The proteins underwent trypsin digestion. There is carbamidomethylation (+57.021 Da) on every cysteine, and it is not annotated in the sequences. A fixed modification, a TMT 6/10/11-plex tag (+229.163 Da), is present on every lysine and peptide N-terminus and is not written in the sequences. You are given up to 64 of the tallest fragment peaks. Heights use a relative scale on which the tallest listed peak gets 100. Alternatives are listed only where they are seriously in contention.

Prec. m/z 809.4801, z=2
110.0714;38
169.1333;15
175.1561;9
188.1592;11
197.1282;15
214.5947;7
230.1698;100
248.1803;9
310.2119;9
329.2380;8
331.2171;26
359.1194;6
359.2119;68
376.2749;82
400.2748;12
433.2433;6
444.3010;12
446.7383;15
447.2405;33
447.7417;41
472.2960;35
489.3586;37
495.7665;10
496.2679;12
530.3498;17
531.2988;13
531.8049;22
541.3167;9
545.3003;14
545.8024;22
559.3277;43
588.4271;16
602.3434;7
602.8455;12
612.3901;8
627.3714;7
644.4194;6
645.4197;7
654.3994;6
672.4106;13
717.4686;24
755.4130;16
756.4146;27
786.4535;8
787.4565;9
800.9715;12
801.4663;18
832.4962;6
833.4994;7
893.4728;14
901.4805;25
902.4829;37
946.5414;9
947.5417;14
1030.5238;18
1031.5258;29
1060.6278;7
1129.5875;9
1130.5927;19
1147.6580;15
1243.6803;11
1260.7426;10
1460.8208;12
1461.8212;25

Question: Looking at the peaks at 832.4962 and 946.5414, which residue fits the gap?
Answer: The gap is 114.0452, which matches asparagine (N), residue mass 114.0429.

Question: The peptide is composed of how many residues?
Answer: It contains 10 residues.

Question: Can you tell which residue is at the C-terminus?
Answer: Lysine, K.

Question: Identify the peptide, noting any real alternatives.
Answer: ELSINDEVIK
Probability correct: 99%

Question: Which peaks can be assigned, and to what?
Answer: y1 +K at 376.2749 | y2 +I at 489.3586 | y3 +V at 588.4271 | y4 +E at 717.4686 | y5 +D at 832.4962 | y6 +N at 946.5414 | b1 +E at 359.2119 | b2 +L at 472.2960 | b3 +S at 559.3277 | b4 +I at 672.4106 | b5 +N at 786.4535 | b6 +D at 901.4805 | b7 +E at 1030.5238 | b8 +V at 1129.5875 | b3-H2O at 541.3167 | b4-H2O at 654.3994 | a1 at 331.2171 | a2 at 444.3010 | a4 at 644.4194 | int NDE at 359.1194 | cleaved tag at 230.1698

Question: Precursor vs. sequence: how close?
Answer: The error is +4.1 ppm, given a calculated m/z of 809.4768.

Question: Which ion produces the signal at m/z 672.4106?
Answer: For m/z 672.4106, the assignment is b4: the first 4 residues (ELSI), charge 1+.